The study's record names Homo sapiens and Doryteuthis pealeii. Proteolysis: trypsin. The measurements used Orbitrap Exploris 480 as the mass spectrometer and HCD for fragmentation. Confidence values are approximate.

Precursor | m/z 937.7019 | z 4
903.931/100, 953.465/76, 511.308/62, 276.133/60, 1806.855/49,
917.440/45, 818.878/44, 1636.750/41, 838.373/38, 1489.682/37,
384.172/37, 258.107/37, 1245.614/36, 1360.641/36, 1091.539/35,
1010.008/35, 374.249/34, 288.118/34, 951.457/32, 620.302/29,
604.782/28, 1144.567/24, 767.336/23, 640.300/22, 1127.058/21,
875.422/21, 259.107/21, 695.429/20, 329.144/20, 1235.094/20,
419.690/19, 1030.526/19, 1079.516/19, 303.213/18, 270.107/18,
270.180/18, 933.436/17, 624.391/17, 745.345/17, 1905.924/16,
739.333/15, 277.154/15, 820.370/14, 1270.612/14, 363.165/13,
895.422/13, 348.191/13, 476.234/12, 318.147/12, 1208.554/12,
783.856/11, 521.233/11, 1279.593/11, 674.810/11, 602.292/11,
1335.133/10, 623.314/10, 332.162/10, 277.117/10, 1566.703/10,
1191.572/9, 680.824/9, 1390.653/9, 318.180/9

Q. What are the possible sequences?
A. FQSSAVM[+15.9949]ALQEASEAYLVGLFEDTNLC[+119.0041]AIHAKR
How sure: strong, 90%

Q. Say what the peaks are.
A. 303.213 = y2, 374.249 = y3, 511.308 = y4, 624.391 = y5, 695.429 = y6, 917.440 = y7, 1030.526 = y8, 1144.567 = y9, 1245.614 = y10, 623.314 = y10++, 1360.641 = y11, 680.824 = y11++, 1489.682 = y12, 745.345 = y12++, 1636.750 = y13, 818.878 = y13++, 875.422 = y14++, 1806.855 = y15, 903.931 = y15++, 1905.924 = y16, 953.465 = y16++, 1010.008 = y17++, 1091.539 = y18++, 1127.058 = y19++, 1191.572 = y20++, 1235.094 = y21++, 1270.612 = y22++, 1335.133 = y23++, 276.133 = b2, 363.165 = b3, 521.233 = b5, 620.302 = b6, 767.336 = b7, 838.373 = b8, 951.457 = b9, 1079.516 = b10, 1208.554 = b11, 1279.593 = b12, 1566.703 = b15, 895.422 = y15-NH3++, 1390.653 = y24-NH3++, 259.107 = b2-NH3, 602.292 = b6-H2O, 820.370 = b8-H2O, 933.436 = prec-NH3++++, 258.107 = QE internal, 270.107 = EAS-H2O internal, 270.180 = LVG internal, 277.117 = FE internal, 277.154 = YL internal, 288.118 = EAS internal, 318.147 = AVM[+15.9949] internal, 318.180 = GLF internal, 329.144 = QEA internal, 332.162 = M[+15.9949]AL internal, 348.191 = AYL internal

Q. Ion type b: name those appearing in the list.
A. b2, b3, b5, b6, b7, b8, b9, b10, b11, b12 and b15.

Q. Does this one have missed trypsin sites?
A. Missed after K32; count 1.

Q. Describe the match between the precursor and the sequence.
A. With a calculated m/z of 937.7008, the error comes to +1.1 ppm.